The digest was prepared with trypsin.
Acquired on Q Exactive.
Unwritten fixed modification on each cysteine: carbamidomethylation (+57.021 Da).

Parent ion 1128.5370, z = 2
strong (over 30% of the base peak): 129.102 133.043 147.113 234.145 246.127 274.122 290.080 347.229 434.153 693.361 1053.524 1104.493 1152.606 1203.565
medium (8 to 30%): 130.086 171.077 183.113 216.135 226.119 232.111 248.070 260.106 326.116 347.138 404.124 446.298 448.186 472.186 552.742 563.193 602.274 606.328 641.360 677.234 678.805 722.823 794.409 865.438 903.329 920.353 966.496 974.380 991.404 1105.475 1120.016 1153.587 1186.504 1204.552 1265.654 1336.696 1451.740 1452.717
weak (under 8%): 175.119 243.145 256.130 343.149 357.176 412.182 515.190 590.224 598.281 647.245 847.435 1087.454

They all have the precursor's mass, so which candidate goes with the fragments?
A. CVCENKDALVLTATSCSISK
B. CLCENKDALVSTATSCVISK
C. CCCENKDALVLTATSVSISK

CLCENKDALVSTATSCVISK (B).

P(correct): 99%
Ions assigned: y_1-H2O 129.102, y_1-NH3 130.086, a_1 133.043, y_1 147.113, y_2-H2O 216.135, internal CV-CO 232.111, y_2 234.145, internal NK 243.145, a_2 246.127, internal SC 248.070, internal CV 260.106, b_2 274.122, internal CE 290.080, internal SCV 347.138, y_3 347.229, internal CEN 404.124, b_3 434.153, y_4 446.298, internal TSCV 448.186, b_4 563.193, b_10^2 602.274, y_5 606.328, b_5 677.234, y_6 693.361, b_13-H2O^2 722.823, y_7 794.409, y_16^2 847.435, y_8 865.438, b_7-NH3 903.329, b_7 920.353, y_9 966.496, b_8-NH3 974.380, b_8 991.404, y_10 1053.524, b_9-NH3 1087.454, b_9 1104.493, precursor-NH3^2 1120.016, y_11 1152.606, b_10-NH3 1186.504, b_10 1203.565, y_12 1265.654, y_13 1336.696, y_14 1451.740